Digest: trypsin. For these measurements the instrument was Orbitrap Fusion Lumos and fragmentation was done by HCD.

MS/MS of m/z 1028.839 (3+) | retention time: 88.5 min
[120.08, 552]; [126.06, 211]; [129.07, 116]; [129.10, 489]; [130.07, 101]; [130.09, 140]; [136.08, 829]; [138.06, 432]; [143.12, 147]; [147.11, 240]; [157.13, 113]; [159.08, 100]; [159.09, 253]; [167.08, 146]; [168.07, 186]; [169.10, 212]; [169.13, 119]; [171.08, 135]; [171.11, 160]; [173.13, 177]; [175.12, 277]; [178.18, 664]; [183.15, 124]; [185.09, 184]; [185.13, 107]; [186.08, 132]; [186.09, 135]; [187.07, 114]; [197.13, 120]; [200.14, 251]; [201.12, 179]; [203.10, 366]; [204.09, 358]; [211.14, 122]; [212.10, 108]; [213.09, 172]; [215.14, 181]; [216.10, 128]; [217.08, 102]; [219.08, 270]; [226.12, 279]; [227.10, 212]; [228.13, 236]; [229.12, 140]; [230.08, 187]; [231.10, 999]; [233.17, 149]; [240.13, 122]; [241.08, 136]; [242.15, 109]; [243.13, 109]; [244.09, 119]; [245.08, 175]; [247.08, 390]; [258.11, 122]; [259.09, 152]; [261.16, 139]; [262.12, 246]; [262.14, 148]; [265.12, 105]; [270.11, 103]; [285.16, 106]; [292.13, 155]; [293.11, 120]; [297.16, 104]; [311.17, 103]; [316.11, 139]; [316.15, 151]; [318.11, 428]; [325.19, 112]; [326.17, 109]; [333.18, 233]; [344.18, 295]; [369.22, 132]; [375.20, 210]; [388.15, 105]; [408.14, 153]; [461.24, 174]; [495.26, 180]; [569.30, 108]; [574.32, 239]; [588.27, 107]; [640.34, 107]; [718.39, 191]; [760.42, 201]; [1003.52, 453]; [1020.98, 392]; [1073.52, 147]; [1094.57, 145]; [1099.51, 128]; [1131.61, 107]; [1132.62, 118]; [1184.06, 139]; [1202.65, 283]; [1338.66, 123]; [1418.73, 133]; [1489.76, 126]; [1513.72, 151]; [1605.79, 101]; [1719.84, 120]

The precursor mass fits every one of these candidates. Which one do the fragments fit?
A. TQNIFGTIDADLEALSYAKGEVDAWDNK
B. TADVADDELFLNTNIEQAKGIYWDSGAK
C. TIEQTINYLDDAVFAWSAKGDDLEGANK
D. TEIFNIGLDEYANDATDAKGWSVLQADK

Best fit: D

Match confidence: 0.99
Labelled peaks: immonium F (120.08) | y1-H2O+ (129.10) | y1-NH3+ (130.09) | immonium Y (136.08) | y1+ (147.11) | immonium W (159.09) | a2+ (203.10) | b2-H2O+ (213.09) | b2+ (231.10) | y2+ (262.14) | internal-NIG (285.16) | y3-NH3+ (316.15) | b3-H2O+ (326.17) | y3+ (333.18) | b3+ (344.18) | internal-IFN (375.20) | internal-DEY (408.14) | y4+ (461.24) | y5+ (574.32) | b5-NH3+ (588.27) | b6+ (718.39) | y7+ (760.42) | b9+ (1003.52) | y10+ (1131.61) | y10+ M+1 (1132.62) | y22++ (1184.06) | y11+ (1202.65) | y13+ (1418.73) | y14+ (1489.76)